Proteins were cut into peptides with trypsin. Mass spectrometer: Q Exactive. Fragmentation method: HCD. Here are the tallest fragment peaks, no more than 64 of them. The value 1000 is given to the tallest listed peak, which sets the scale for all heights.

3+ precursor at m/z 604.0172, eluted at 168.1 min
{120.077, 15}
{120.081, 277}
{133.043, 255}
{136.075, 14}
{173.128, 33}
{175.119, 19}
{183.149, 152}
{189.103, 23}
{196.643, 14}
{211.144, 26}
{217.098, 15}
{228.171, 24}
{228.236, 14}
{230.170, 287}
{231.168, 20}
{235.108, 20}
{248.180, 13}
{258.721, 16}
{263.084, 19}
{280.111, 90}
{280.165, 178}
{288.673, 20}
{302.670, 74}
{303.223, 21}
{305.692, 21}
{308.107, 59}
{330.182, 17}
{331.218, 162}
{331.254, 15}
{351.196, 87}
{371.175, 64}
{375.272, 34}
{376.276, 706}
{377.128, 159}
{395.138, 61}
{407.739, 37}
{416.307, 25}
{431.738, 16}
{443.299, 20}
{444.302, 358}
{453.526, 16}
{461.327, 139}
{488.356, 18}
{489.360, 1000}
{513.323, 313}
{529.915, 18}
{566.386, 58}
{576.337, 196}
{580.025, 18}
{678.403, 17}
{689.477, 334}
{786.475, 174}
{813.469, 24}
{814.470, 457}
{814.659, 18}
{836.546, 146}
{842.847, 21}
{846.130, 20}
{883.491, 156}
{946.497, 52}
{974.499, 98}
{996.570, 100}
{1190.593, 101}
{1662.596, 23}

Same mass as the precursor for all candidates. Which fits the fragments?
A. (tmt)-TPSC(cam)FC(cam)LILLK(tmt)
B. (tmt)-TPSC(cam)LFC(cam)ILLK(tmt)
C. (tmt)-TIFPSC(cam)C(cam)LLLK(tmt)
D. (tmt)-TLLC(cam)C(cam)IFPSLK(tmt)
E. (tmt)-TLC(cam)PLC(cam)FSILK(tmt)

Which one? E, (tmt)-TLC(cam)PLC(cam)FSILK(tmt). Matching the b and y ions to the spectrum gives 3 for A, 3 for B, 4 for C, 4 for D and 9 for E.

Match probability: 0.99
Interpreted peaks:
y(1) +K(tmt) 376.276
y(2) +L 489.360
y(4) +SI 689.477
y(5) +F 836.546
y(6) +C(cam) 996.570
b(1) +(tmt)-T 331.218
b(2) +L 444.302
b(5) +C(cam)PL 814.470
b(6) +C(cam) 974.499
b(8)-H2O 1190.593
a(1) 303.223
a(2) 416.307
a(3) 576.337
a(5) 786.475
int. PL-CO 183.149
int. PL 211.144
int. FS-H2O 217.098
int. FS 235.108
int. C(cam)F-CO 280.111
int. C(cam)F 308.107
int. LC(cam)P 371.175
int. C(cam)FS-H2O 377.128
int. C(cam)FS 395.138
Imm-F 120.081
Imm-C(cam) 133.043
tag ion 230.170